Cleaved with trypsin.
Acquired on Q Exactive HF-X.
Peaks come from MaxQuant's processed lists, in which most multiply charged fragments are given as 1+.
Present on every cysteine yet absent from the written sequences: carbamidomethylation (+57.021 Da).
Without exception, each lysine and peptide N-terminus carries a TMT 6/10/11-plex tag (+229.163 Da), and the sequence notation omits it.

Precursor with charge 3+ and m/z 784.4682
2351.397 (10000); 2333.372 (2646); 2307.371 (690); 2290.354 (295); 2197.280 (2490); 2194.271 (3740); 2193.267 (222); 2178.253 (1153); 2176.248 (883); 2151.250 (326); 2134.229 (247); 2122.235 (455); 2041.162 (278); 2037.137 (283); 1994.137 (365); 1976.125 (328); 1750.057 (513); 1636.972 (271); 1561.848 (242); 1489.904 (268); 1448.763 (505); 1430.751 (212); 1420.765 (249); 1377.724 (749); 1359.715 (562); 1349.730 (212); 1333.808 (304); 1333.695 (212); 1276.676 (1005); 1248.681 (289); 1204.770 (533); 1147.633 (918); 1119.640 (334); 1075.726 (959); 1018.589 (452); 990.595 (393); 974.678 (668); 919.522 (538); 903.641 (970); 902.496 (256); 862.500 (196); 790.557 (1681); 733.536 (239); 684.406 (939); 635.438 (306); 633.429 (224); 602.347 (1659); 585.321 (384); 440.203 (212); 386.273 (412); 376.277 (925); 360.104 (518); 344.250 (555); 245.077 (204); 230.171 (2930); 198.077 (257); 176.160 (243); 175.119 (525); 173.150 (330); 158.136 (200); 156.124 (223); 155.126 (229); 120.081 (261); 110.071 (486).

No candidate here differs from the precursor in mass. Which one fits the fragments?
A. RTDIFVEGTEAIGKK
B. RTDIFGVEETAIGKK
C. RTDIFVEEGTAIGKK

Option B, RTDIFGVEETAIGKK. Matching the b and y ions to the spectrum gives 18 for A, 22 for B and 17 for C.

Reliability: very strong
Interpreted peaks:
  120.081 imm F
  230.171 intact tag
  376.277 y1
  386.273 b1
  585.321 b3-NH3
  602.347 b3
  733.536 y2
  790.557 y3
  862.500 b5
  902.496 b6-NH3
  903.641 y4
  919.522 b6
  974.678 y5
  990.595 a7
  1018.589 b7
  1075.726 y6
  1119.640 a8
  1147.633 b8
  1204.770 y7
  1248.681 a9
  1276.676 b9
  1333.808 y8
  1349.730 a10
  1359.715 b10-H2O
  1377.724 b10
  1420.765 a11
  1430.751 b11-H2O
  1448.763 b11
  1489.904 y10
  1561.848 b12
  1636.972 y11
  1750.057 y12
  1976.125 b14
  2351.397 parent